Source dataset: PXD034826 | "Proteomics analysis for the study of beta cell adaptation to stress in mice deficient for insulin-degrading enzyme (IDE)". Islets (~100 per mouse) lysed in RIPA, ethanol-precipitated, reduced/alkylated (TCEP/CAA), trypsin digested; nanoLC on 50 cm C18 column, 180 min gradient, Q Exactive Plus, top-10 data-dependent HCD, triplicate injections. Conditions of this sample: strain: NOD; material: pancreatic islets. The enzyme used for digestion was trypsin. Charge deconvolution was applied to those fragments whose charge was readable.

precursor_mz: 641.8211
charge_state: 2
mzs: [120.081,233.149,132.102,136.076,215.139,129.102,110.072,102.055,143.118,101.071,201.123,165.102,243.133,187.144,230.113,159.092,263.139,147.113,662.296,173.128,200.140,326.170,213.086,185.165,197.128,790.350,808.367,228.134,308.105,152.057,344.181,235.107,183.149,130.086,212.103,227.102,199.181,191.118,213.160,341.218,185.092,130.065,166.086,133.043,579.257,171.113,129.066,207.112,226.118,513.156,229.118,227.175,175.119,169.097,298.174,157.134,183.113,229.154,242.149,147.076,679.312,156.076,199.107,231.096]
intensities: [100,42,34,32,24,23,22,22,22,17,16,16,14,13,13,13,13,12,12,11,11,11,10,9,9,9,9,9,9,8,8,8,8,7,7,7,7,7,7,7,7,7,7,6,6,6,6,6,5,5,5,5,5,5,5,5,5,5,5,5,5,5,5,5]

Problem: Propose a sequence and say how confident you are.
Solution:
1) FC[Carbamidomethyl]TGLTQIETL - 0.99

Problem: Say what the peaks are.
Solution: 132.102 y1 +L, 233.149 y2 +T, 308.105 b2 +FC[Carbamidomethyl], 579.257 b5 +TGL, 808.367 b7 +TQ, 215.139 y2-H2O, 344.181 y3-H2O, 662.296 b6-H2O, 790.350 b7-H2O, 101.071 Q immonium, 102.055 E immonium, 120.081 F immonium, 133.043 C(cam) immonium

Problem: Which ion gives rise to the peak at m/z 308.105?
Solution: You are looking at b2 at m/z 308.105, which corresponds to the first 2 residues (FC), charge 1+.

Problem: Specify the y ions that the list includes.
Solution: y1 and y2.